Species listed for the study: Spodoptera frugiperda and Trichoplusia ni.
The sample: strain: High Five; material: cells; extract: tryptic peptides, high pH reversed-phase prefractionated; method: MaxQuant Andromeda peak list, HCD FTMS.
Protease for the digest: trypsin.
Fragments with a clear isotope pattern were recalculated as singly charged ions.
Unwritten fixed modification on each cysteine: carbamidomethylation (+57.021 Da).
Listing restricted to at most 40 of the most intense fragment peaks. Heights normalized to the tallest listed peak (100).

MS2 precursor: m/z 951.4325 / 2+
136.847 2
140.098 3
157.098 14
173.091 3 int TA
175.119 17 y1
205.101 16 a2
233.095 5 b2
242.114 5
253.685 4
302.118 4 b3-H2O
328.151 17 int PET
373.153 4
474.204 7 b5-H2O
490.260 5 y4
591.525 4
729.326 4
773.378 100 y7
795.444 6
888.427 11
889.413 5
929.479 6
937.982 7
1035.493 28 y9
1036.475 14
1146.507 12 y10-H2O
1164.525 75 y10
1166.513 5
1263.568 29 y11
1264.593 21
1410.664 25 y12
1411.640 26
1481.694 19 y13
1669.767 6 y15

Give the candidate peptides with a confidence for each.
TMSTAFVEFDGPETVDR 99%

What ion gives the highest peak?
Peak at m/z 773.378, assigned y7: the last 7 residues (GPETVDR), charge 1+.